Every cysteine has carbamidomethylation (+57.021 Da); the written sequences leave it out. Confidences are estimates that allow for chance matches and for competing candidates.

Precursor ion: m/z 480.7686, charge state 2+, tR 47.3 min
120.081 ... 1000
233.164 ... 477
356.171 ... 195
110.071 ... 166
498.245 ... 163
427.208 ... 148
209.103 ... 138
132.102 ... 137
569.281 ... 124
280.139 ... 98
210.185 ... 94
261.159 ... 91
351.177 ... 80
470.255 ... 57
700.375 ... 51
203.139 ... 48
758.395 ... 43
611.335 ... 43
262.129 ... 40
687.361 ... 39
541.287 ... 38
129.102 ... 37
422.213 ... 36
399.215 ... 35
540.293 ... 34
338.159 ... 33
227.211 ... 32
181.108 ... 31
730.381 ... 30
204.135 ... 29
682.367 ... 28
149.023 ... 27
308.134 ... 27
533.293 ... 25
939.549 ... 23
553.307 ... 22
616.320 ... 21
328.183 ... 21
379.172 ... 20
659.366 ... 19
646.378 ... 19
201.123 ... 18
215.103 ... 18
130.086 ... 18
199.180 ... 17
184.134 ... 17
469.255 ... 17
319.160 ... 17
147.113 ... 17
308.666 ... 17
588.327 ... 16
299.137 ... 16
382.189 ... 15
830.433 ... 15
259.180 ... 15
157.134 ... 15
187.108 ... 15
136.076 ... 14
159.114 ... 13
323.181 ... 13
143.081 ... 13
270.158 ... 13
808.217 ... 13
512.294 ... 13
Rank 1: FLFAHAAAL
ID confidence: medium, 75%
Measured neutral mass: 959.523 Da
Peaks accounted for:
120.081	imm(F)
233.164	a2
356.171	int FAH
110.071	imm(H)
427.208	int FAHA
209.103	int AH
132.102	y1
280.139	int AHA
261.159	b2
351.177	int AHAA
700.375	y7
203.139	y2
758.395	b7
687.361	b6
181.108	int AH-CO
553.307	y6
616.320	b5
659.366	a6
469.255	int LFAH
308.666	b5²⁺
588.327	a5
143.081	int AA

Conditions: Peptides were produced with trypsin as the protease. Precursors were fragmented using HCD; instrument: Q Exactive.